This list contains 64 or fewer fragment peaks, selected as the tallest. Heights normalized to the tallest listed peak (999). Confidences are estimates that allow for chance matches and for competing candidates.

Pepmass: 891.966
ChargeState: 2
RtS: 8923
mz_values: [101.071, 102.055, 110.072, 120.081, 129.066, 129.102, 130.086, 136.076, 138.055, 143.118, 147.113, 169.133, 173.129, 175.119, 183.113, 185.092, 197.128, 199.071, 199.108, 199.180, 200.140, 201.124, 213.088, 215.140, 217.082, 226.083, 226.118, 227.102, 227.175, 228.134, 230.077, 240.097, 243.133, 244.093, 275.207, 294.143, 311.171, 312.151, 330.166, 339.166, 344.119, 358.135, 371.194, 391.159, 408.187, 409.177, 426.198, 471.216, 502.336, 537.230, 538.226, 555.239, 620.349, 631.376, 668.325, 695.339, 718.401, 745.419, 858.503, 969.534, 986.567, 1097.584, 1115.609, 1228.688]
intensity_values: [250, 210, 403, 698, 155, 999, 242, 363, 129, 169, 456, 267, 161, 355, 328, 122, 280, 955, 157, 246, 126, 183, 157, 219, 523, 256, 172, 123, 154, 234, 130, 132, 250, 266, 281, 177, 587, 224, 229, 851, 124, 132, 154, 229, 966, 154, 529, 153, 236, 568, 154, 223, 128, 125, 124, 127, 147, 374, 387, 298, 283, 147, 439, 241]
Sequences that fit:
* (-17.03)-QNLSELEQLNENLKK [99%]
PTMs: cyclisation to pyroglutamate on the N-terminus
Bonds covered: 12 of 14
Protein match: Thyroid receptor-interacting protein 11 (TRIP11, Q15643)
Residues: 656-670
Taxon: Homo sapiens
Residues the ladder does not order: Q1-N2, N12-L13
Assigned peaks: y1-H2O 129.102, b4-H2O 408.187, internal SE-H2O 199.071, b3 339.166, a3 311.171, b5-H2O 537.230, b4 426.198, internal SE 217.082, y1 147.113, y9 1115.609, y7 858.503, y6 745.419, internal LS-H2O 183.113, y8-NH3 969.534, y8 986.567, y2 275.207, internal NE 244.093, b2 226.083, immonium Q 101.071, internal EL 243.133, y1-NH3 130.086, y10 1228.688, y4 502.336, internal NL 228.134, internal LSE 330.166, b5 555.239, internal EL-CO 215.140, immonium E 102.055, internal LS 201.124, internal LS-CO 173.129, internal LEQ 371.194, internal LNEN 471.216, y9-H2O 1097.584, internal NEN 358.135, internal NL-CO 200.140, y5 631.376, b6 668.325

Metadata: This sample is of Homo sapiens origin. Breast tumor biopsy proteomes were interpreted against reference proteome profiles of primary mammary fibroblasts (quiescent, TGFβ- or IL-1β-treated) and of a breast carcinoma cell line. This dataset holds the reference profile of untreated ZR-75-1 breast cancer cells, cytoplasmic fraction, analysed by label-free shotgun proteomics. The sample: strain: ZR-75-1; material: cultured breast cancer cells; health: breast carcinoma cell line; method: label-free LC-MS/MS, Q Exactive. The protease here was trypsin. The technique used to fragment the peptides was HCD.